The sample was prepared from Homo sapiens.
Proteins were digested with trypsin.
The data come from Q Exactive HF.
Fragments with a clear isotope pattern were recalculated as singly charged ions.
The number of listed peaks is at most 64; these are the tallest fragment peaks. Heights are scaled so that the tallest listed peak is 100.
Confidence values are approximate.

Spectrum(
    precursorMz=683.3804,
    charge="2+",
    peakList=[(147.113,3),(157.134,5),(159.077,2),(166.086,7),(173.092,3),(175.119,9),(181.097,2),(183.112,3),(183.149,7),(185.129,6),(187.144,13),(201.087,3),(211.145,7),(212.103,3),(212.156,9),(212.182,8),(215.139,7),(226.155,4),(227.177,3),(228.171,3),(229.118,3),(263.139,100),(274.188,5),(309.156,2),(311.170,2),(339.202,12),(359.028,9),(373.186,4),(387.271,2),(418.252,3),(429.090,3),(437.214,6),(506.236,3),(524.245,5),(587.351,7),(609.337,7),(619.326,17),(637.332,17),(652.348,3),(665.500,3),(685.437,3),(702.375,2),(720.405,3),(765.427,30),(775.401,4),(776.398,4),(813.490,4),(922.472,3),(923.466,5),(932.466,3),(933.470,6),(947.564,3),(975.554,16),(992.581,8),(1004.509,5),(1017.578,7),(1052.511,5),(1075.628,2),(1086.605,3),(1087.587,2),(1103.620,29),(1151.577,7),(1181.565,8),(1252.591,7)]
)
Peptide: KPPNQSLPLQPF (0.99)
Modifications: none
Theoretical neutral mass: 1364.7452 Da
Organism: Homo sapiens
Observed mass: 1364.746 Da
Marked peaks: 166.09 is y1; 226.16 is b2; 263.14 is y2; 309.16 is internal-PPN; 339.20 is internal-PLQ; 373.19 is y3-H2O; 437.21 is internal-PPNQ; 524.25 is internal-PPNQS; 637.33 is internal-PPNQSL; 765.43 is b7; 947.56 is a9; 975.55 is b9; 1075.63 is a10; 1103.62 is b10